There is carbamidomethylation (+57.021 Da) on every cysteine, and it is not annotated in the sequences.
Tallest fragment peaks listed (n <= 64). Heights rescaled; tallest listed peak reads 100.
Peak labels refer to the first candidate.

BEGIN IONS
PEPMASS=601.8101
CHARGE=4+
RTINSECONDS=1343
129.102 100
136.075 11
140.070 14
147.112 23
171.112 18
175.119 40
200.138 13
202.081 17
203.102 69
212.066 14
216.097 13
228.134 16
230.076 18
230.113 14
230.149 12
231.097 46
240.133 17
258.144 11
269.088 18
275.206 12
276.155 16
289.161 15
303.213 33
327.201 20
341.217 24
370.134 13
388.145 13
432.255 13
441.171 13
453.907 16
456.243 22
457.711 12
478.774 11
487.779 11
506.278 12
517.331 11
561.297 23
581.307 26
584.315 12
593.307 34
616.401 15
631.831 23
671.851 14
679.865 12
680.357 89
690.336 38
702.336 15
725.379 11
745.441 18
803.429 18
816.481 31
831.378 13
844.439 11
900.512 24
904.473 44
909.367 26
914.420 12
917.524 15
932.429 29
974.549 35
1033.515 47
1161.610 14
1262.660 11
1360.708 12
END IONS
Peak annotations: y1+ +R (175.119) | y2+ +K (303.213) | y3+ +E (432.255) | y4+ +Q(+0.98) (561.297) | y5+ +E (690.336) | y6+ +I (803.429) | y7+ +T (904.473) | y8+ +E (1033.515) | y9+ +K (1161.610) | y9++ (581.307) | y10+ +T (1262.660) | y10++ (631.831) | y11++ +P (680.357) | y11+++ (453.907) | y14++ +NTL (844.439) | y18+++ (725.379) | b2+ +TE (231.097) | b7+ (831.378) | b8+ +T (932.429) | y11-NH3++ (671.851) | b8-H2O+ (914.420) | b8-H2O++ (457.711) | a2+ (203.102) | NT internal (216.097) | TQ internal (230.113) | TK internal (230.149) | EK-H2O internal (240.133) | EK internal (258.144) | PTK internal (327.201) | PTKE internal (456.243)
Top hit: TETQEKNTLPTKETIEQ(+0.98)EKR
P(correct): 99%
Other candidates: none
Elemental formula: C100H170N28O40
Share of listed intensity explained: 53%
Bonds covered: 15 of 19
Observed mass: 2403.211 Da

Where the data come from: The biological source of the sample is Homo sapiens. Proteolysis was carried out with trypsin. The data were collected using HCD fragmentation.